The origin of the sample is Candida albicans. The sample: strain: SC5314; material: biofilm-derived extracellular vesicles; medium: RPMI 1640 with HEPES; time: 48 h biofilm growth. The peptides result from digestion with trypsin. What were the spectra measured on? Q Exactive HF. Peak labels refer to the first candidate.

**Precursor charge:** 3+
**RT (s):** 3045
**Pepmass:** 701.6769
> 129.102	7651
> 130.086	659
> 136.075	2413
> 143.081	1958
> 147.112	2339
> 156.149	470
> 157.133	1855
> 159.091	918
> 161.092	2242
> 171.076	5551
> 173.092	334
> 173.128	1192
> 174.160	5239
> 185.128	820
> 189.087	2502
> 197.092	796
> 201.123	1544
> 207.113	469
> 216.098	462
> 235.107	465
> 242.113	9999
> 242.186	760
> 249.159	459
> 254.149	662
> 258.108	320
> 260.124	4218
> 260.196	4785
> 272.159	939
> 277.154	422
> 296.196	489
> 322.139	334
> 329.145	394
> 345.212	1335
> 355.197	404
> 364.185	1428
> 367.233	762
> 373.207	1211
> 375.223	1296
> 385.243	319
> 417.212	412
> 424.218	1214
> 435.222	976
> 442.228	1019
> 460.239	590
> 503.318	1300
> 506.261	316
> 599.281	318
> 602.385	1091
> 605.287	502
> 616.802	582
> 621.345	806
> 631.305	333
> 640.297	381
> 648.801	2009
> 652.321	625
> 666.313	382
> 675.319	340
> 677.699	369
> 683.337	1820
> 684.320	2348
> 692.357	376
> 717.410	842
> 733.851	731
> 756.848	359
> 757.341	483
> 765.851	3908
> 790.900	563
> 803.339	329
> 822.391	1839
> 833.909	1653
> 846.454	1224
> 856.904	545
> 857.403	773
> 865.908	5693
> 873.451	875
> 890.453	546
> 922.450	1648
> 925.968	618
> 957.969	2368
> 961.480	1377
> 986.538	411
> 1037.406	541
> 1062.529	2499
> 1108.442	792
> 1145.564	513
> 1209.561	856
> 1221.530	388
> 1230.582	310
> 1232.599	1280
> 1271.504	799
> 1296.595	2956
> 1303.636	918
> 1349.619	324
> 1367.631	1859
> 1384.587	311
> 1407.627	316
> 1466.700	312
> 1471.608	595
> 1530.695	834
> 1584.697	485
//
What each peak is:
y1-H2O	129.10
y1-NH3	130.09
immonium Y	136.08
y1	147.11
int. AI-CO	157.13
a2	161.09
b2-H2O	171.08
int. TA	173.09
int. IS-CO	173.13
int. AI	185.13
b2	189.09
int. IS	201.12
int. YA-CO	207.11
int. YA	235.11
b3-H2O	242.11
y2-H2O	242.19
int. LY-CO	249.16
int. AIS-H2O	254.15
b3	260.12
y2	260.20
int. AIS	272.16
int. LY	277.15
int. YAS	322.14
a4	345.21
b4-H2O	355.20
int. SLY	364.19
b4	373.21
y3	375.22
int. AISL	385.24
int. SLYA	435.22
b5-H2O	442.23
b5	460.24
y4	503.32
y5	602.39
y10++	605.29
y11-CH4SO++	616.80
y11++	648.80
y12-CH4SO++	652.32
y12-H2O++	675.32
y12++	684.32
y6	717.41
y13-CH4SO++	733.85
y13-H2O++	756.85
y13-NH3++	757.34
y13++	765.85
y14++	822.39
y15-CH4SO++	833.91
y7	846.45
y15-H2O++	856.90
y15-NH3++	857.40
y15++	865.91
y16-CH4SO++	890.45
y16++	922.45
y17-CH4SO++	925.97
y17++	957.97
y8	961.48
y9	1062.53
y10-CH4SO	1145.56
y10	1209.56
y11-CH4SO	1232.60
y11	1296.60
y12-CH4SO	1303.64
y12-H2O	1349.62
y12	1367.63
y13-CH4SO	1466.70
y13	1530.70
Matches: {"STAISLYASM[+15.9949]TDEDVKDIK": 0.99}
PTMs: oxidation on M10; Precursor error: -0.0 ppm; Share of listed intensity explained: 81%; From protein: Elongation factor 2 (EFT2, Q5A0M4); Protein positions: 72-90; Species: Candida albicans; Measured neutral mass: 2102.009 Da; Order taken from the database: S1-T2